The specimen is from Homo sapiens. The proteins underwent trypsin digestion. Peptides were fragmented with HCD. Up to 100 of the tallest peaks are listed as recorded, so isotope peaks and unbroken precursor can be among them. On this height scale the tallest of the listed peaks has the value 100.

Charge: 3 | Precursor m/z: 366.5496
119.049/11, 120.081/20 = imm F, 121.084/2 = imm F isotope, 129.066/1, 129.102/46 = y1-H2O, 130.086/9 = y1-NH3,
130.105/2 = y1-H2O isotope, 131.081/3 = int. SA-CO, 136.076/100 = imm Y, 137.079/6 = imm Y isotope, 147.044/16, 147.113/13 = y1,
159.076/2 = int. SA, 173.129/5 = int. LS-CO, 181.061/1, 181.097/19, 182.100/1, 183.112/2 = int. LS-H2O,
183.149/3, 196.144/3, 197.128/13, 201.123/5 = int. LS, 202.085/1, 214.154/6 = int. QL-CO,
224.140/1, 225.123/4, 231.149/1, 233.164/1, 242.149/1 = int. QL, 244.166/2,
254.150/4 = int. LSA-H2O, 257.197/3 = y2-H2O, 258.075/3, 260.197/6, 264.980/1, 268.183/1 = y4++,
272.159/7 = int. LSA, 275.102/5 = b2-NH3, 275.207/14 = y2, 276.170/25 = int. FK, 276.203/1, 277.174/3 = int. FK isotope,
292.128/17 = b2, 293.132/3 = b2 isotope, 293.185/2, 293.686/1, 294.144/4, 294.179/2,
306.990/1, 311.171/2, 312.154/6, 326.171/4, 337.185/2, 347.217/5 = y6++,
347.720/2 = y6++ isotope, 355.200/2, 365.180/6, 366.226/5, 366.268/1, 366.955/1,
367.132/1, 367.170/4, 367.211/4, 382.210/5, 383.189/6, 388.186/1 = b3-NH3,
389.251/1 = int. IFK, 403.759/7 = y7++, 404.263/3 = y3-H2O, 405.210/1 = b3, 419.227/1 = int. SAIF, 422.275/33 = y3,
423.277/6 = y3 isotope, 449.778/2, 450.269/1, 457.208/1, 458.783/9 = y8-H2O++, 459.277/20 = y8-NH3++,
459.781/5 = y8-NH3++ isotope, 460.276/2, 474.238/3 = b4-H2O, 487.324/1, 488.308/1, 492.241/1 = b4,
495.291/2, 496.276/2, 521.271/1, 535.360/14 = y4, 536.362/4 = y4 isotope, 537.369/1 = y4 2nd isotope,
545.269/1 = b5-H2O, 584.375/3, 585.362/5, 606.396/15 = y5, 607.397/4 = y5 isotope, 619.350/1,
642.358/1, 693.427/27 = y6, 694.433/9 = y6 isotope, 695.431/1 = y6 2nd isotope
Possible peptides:
* YQLSAIFKK, firm
Modified residues: none | Mass error: -1.0 ppm | Explained intensity: 74% | Cleavages seen: 7 of 8 | Organism: Homo sapiens | Neutral mass: 1096.627 Da | Residues whose order the peaks leave open: Y1-Q2